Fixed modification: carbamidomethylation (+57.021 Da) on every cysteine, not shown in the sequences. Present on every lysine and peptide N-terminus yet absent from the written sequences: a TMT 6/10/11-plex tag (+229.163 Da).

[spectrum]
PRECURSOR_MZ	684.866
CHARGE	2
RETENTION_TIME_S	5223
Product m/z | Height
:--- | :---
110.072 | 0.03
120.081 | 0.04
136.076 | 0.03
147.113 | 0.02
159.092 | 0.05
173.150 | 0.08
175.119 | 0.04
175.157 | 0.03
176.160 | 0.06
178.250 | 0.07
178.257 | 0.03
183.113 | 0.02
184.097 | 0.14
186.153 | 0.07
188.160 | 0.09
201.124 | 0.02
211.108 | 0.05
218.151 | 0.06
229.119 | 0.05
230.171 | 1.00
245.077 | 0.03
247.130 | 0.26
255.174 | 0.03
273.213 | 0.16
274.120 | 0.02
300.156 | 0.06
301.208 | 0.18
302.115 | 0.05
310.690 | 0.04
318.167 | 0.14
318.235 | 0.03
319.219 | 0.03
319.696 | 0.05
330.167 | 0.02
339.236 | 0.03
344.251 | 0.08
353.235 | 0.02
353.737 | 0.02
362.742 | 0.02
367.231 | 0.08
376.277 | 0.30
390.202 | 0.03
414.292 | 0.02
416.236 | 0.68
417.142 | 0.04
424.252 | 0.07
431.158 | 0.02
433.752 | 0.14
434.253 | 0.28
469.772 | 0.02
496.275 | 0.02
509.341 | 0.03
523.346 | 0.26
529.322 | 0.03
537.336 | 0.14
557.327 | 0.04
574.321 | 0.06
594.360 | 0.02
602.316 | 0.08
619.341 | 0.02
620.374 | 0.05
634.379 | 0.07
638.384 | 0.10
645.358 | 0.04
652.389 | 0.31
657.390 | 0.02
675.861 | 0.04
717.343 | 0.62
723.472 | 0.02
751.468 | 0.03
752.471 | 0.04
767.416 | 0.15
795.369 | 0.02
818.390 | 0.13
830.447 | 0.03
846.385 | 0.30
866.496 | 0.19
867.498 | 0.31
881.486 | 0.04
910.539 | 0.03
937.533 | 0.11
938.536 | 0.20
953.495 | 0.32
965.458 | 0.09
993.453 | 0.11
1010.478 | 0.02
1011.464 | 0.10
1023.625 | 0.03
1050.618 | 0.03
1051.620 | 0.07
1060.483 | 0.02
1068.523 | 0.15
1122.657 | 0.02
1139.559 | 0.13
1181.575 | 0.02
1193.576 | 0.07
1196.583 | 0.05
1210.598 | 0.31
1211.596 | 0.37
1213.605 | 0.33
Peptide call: ADWDEFK
Confidence in the match: very strong
Modifications: only the fixed ones; Chemical formula: C58[13C]8H95N11[15N]2O18; Explained intensity: 48%; Bonds covered: 6 of 6; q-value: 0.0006; Protein's organism: Desulfitobacterium hafniense; Order not shown by the fragments: none
Fragment annotation:
imm(F) 120.081
imm(W) 159.092
intact tag 230.171
a1 273.213
b1 301.208
y1 376.277
b2 416.236
int. DWD 417.142
int. WDE 431.158
y2 523.346
a3 574.321
b3 602.316
y3-H2O 634.379
y3 652.389
p-H2O^2+ 675.861
b4 717.343
y4 767.416
a5 818.390
b5 846.385
y5 953.495
a6 965.458
b6 993.453
y6 1068.523

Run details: The sample is from Desulfitobacterium hafniense DCB-2. The digesting enzyme was trypsin. Instrument and fragmentation method: Orbitrap Fusion Lumos, HCD.